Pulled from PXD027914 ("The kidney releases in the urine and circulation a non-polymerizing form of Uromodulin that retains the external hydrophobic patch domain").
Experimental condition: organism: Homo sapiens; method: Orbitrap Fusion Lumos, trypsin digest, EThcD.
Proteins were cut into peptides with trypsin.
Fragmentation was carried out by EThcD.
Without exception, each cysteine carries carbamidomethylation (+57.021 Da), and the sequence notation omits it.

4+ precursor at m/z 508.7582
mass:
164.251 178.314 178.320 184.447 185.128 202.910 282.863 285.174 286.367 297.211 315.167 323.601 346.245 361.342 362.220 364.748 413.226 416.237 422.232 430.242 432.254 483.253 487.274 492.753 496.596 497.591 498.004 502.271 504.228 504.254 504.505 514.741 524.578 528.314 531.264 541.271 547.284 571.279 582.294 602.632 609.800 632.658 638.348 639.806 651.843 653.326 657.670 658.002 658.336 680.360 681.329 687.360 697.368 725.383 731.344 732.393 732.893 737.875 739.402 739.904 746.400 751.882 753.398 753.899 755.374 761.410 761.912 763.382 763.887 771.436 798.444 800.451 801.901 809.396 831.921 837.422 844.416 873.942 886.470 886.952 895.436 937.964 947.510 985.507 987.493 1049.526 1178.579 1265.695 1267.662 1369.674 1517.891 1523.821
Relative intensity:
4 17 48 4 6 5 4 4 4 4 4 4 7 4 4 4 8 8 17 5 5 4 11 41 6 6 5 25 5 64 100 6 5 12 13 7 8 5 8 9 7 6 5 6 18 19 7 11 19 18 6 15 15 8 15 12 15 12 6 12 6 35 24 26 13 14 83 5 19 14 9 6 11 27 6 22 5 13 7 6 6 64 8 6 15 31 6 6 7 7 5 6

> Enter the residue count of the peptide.
The peptide is 17 residues long.

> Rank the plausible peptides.
QVDAQIVDYRPAEDKER
P(correct): 99%
Lower-ranked matches: -

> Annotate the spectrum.
| m/z | ion |
|---|---|
| 432.254 | y3 |
| 547.284 | y4 |
| 844.416 | y7 |
| 582.294 | y9^2+ |
| 639.806 | y10^2+ |
| 497.591 | y12^3+ |
| 416.237 | z3 |
| 531.264 | z4 |
| 731.344 | z6 |
| 492.753 | z8^2+ |
| 681.329 | z11^2+ |
| 737.875 | z12^2+ |
| 801.901 | z13^2+ |
| 837.422 | z14^2+ |
| 771.436 | c7 |
| 886.470 | c8 |
| 1049.526 | c9 |
| 651.843 | c11^2+ |
| 687.360 | c12^2+ |
| 751.882 | c13^2+ |
| 809.396 | c14^2+ |
| 937.964 | c16^2+ |
| 985.507 | z8+H |
| 315.167 | a3 |
| 504.254 | precursor-H2O^4+ |
| 504.505 | precursor-NH3^4+ |

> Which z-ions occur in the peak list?
z3, z4, z6, z8, z11, z12, z13 and z14.

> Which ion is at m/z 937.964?
The peak at m/z 937.964 comes from c16^2+, that is, the first 16 residues (QVDAQIVDYRPAEDKE), charge 2+.

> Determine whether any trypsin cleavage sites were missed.
1 missed, following K15.